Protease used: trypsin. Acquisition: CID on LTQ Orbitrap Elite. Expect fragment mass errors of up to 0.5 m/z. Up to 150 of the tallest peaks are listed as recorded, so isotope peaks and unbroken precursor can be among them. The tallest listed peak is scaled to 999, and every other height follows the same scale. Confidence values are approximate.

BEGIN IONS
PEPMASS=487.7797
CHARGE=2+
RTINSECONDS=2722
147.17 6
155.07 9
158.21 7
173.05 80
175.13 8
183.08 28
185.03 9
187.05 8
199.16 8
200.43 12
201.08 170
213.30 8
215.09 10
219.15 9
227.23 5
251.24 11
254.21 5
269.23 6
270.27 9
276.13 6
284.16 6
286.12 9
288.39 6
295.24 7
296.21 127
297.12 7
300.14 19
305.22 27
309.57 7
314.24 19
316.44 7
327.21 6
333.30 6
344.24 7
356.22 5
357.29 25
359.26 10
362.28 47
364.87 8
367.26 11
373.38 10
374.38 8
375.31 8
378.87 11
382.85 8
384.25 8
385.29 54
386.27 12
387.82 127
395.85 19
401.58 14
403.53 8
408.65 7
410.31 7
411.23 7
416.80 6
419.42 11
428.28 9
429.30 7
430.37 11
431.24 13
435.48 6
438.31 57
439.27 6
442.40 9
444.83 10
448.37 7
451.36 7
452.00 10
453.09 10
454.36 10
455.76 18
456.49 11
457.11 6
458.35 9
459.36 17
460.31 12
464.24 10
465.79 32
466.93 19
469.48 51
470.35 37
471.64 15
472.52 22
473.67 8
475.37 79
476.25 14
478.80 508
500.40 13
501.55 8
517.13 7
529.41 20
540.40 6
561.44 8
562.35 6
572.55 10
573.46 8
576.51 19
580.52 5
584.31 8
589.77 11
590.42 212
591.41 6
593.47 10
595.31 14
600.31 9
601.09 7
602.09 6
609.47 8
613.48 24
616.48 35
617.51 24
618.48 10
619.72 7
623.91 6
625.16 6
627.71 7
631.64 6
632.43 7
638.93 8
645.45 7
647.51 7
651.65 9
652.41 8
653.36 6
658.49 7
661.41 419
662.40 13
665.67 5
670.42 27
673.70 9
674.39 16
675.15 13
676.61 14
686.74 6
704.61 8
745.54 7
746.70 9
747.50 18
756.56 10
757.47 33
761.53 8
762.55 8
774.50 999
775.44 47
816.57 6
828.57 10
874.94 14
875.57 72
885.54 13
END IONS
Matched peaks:
m/z 774.50: y8
m/z 478.80: precursor-H2O++
m/z 661.41: y7
m/z 590.42: y6
m/z 201.08: b2
m/z 296.21: b3-H2O
m/z 387.82: y8++
m/z 173.05: a2
m/z 475.37: y5
m/z 875.57: y9
m/z 438.31: y9++
m/z 385.29: b4
m/z 775.44: y8 isotope
m/z 362.28: y4
m/z 183.08: b2-H2O
m/z 305.22: y3
m/z 670.42: b7
m/z 357.29: a4
m/z 613.48: b6
m/z 476.25: y5 isotope
m/z 662.40: y7 isotope
m/z 386.27: b4 isotope
m/z 591.41: y6 isotope
ID: VTLADLGSAK
Conf.: very strong
Formula: C42H75N11O15 | Calculated mass: 973.5444 Da | Intensity explained: 70% | Backbone bonds with an ion: 7 of 9 | Measured neutral mass: 973.545 Da